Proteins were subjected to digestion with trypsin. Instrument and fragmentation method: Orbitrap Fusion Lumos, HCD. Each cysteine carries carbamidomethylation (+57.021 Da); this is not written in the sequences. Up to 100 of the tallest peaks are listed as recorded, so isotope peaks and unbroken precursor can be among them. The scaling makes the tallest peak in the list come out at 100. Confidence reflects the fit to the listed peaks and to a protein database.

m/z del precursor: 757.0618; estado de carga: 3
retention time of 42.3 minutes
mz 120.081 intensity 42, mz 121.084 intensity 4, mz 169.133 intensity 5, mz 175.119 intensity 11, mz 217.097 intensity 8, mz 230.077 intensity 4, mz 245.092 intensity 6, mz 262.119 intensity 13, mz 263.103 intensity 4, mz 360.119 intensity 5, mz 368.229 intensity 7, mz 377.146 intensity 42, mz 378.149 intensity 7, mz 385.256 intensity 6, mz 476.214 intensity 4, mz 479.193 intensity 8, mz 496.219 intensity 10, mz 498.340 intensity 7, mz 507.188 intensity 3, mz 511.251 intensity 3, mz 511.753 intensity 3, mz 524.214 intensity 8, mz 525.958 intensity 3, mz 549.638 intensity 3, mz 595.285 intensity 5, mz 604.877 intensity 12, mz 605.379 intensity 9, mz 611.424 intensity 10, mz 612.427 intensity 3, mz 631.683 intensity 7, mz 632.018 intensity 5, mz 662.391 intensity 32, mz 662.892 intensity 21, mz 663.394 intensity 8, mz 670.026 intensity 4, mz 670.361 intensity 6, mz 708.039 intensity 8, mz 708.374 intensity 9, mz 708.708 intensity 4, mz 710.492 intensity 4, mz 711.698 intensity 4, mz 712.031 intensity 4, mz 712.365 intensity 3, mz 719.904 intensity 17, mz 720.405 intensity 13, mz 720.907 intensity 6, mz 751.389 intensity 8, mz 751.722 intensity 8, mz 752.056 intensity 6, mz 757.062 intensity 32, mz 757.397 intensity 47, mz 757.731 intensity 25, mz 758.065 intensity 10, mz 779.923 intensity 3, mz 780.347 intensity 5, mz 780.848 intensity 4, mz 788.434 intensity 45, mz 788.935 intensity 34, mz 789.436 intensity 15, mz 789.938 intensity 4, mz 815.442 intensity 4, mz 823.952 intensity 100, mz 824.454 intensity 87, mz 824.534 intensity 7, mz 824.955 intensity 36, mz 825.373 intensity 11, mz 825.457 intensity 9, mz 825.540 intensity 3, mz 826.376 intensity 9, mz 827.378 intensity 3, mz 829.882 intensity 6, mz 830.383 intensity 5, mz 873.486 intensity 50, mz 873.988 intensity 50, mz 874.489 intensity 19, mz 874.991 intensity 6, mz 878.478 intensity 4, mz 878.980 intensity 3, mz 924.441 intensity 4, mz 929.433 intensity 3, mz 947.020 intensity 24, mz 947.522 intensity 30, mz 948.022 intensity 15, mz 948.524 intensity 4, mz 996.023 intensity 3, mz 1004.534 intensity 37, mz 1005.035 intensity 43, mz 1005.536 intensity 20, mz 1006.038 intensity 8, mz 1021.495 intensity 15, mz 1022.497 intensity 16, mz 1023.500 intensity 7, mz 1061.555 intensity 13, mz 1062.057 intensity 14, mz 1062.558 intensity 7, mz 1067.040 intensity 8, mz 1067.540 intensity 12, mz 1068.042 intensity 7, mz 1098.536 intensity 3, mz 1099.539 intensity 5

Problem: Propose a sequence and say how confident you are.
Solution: FNDFVAHDDRVENVILPLR
Confidence in the match: 99%

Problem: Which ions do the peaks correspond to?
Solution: 120.081 is imm F; 121.084 is imm F 13C; 175.119 is y1+; 230.077 is int. ND; 245.092 is b2-NH3+; 262.119 is b2+; 263.103 is int. DF; 360.119 is b3-NH3+; 368.229 is y3-NH3+; 377.146 is b3+; 378.149 is b3+ 13C; 385.256 is y3+; 476.214 is int. NDFV; 496.219 is a4+; 498.340 is y4+; 507.188 is b4-NH3+; 524.214 is b4+; 604.877 is y10++; 605.379 is y10++ 13C; 611.424 is y5+; 612.427 is y5+ 13C; 631.683 is y16+++; 632.018 is y16+++ 13C; 662.391 is y11++; 662.892 is y11++ 13C; 663.394 is y11++ 13C2; 670.026 is y17+++; 670.361 is y17+++ 13C; 708.039 is y18+++; 708.374 is y18+++ 13C; 708.708 is y18+++ 13C2; 710.492 is y6+; 719.904 is y12++; 720.405 is y12++ 13C; 720.907 is y12++ 13C2; 751.389 is p-NH3+++; 751.722 is p-NH3+++ 13C; 752.056 is p-NH3+++ 13C2; 757.062 is p+++; 757.397 is p+++ 13C; 757.731 is p+++ 13C2; 758.065 is p+++ 13C3; 779.923 is y13-NH3++; 780.347 is b13++; 780.848 is b13++ 13C; 788.434 is y13++; 788.935 is y13++ 13C; 789.436 is y13++ 13C2; 789.938 is y13++ 13C3; 815.442 is y14-NH3++; 823.952 is y14++; 824.454 is y14++ 13C; 824.534 is y7+; 824.955 is y14++ 13C2; 825.457 is y14++ 13C3; 829.882 is b14++; 830.383 is b14++ 13C; 873.486 is y15++; 873.988 is y15++ 13C; 874.489 is y15++ 13C2; 874.991 is y15++ 13C3; 947.020 is y16++; 947.522 is y16++ 13C; 948.022 is y16++ 13C2; 948.524 is y16++ 13C3; 996.023 is y17-NH3++; 1004.534 is y17++; 1005.035 is y17++ 13C; 1005.536 is y17++ 13C2; 1006.038 is y17++ 13C3; 1061.555 is y18++; 1062.057 is y18++ 13C; 1062.558 is y18++ 13C2